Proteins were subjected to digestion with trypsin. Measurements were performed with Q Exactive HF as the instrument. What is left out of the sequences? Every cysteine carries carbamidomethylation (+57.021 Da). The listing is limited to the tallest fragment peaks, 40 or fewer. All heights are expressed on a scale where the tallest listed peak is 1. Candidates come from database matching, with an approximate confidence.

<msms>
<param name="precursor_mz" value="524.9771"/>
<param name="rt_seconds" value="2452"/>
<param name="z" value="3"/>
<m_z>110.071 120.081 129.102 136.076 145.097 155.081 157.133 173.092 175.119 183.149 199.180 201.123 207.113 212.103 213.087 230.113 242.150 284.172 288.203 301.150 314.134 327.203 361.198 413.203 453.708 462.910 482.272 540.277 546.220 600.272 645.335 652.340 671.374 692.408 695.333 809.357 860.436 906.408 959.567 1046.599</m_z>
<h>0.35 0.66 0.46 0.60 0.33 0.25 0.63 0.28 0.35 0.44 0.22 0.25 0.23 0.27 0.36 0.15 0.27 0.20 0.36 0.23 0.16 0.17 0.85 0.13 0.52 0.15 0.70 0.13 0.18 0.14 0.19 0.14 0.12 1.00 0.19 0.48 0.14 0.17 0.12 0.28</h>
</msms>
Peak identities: y2 284.172 | y4 482.272 | y6 692.408 | y9 959.567 | y10 1046.599 | b2 173.092 | b3 230.113 | b4 301.150 | b8 671.374 | y1-H2O 129.102 | b2-H2O 155.081 | b3-H2O 212.103 | a2 145.097 | internal-GAI 242.150 | imm(H) 110.071
Top candidate: ATGAIISGPIPLPTHK
Probability correct: 99%
Formula: C72H121N19O20
Calculated monoisotopic mass: 1571.9035 Da
Error: +3.8 ppm
Explained intensity: 39%
Backbone bonds with an ion: 9 of 15
Order not fixed by the main ion series: A1-T2, P9-I10, P11-L12, P13-T14, H15-K16